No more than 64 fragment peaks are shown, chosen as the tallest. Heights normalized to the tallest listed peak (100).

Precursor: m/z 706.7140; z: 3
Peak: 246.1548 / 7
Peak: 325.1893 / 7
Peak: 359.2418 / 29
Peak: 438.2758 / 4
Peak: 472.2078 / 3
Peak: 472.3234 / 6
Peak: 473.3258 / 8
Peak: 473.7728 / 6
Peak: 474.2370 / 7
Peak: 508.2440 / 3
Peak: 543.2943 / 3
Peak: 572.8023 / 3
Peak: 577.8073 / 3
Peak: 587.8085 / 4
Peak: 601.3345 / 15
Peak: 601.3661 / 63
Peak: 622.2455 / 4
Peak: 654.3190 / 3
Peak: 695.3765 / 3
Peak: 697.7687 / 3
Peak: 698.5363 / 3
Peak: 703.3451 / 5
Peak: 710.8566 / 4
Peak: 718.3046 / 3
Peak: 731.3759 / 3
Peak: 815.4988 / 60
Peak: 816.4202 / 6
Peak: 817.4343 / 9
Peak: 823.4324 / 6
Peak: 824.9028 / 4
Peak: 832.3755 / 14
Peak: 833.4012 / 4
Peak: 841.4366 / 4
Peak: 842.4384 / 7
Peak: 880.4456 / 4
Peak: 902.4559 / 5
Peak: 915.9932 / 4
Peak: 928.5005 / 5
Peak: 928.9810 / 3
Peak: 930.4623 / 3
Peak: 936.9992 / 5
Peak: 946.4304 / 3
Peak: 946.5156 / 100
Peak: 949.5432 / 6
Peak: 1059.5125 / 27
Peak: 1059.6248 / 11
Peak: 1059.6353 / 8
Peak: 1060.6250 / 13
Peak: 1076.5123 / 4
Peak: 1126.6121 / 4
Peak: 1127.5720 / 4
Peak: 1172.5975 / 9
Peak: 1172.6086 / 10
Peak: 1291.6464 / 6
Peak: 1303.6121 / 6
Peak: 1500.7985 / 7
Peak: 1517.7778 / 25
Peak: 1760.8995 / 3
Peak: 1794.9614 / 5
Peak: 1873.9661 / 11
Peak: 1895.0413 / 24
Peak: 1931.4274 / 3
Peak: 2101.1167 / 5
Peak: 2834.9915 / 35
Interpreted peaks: 246.1548 (y2); 359.2418 (y3); 472.3234 (y4); 601.3661 (y5); 815.4988 (y6); 473.7728 (y7(2+)); 1059.6248 (y8); 325.1893 (b3); 438.2758 (b4); 601.3345 (b5); 816.4202 (b8); 930.4623 (b9); 1059.5125 (b10); 1172.5975 (b11); 1303.6121 (b12); 1517.7778 (b13); 880.4456 (b15(2+)); 936.9992 (b16(2+)); 1500.7985 (y13-NH3); 1873.9661 (y16-NH3); 1060.6250 (y8 iso1)
Call: VQPIYGGTNEIMK[hydroxyisobutyryl]ELIAR, 0.90
Mods: hydroxyisobutyrylation on K13; Formula: C94H156N24O29S; Calculated mass: 2117.1191 Da; Error: +0.5 ppm; Backbone bonds with an ion: 12 of 17

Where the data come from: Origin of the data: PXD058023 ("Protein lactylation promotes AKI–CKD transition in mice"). Biological source: Mus musculus. Experimental condition: material: kidney. Protease for the digest: trypsin. Which instrument? timsTOF Pro. Charge deconvolution was applied to those fragments whose charge was readable.